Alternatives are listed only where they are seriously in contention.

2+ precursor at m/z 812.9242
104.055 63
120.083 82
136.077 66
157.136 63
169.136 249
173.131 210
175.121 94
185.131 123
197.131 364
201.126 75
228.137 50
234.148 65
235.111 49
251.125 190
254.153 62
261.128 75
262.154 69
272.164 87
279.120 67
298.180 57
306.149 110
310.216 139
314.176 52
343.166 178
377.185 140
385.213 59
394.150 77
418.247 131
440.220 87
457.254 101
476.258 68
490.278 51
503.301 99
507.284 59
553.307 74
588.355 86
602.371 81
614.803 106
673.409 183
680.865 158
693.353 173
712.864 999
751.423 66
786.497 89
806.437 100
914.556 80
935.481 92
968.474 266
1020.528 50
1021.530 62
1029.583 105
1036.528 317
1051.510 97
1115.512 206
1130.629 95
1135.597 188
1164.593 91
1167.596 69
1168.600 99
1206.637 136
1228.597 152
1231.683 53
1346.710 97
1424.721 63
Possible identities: {"SIPVIM(+15.99)GC(+57.02)YGIGVSR": "confident, 99%"}
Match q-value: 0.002; Neutral mass: 1623.834 Da; Residues the ladder does not order: S1-I2, G7-C8, G10-I11, G12-V13
Fragment assignments:
- immonium M, 104.055
- immonium Y, 136.077
- a2, 173.131
- y1, 175.121
- b2, 201.126
- internal GIG, 228.137
- y2, 262.154
- b3, 298.180
- internal IPV, 310.216
- y4, 418.247
- internal PVIM(+15.99), 457.254
- y6, 588.355
- y11^2+, 614.803
- y13-CH4SO^2+, 680.865
- y13^2+, 712.864
- y7, 751.423
- y9, 968.474
- y10-CH4SO, 1051.510
- y10, 1115.512
- y11-CH4SO, 1164.593
- y11, 1228.597
- y13, 1424.721
Likely co-fragmented peptide: MFDTTDQLAVNTIR (2+), giving b2 279.120, b3 394.150, y4 503.301, y5 602.371, y6 673.409, y7 786.497, y8 914.556, y9 1029.583, y10 1130.629, y11 1231.683, y12 1346.710

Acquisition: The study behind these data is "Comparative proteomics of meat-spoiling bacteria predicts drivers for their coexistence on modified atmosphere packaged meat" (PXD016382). Experimental condition: material: bacterial cells; medium: meat simulation medium; time: exponential growth phase. Cleaved with trypsin. Spectra from Q Exactive HF-X, fragmentation method HCD.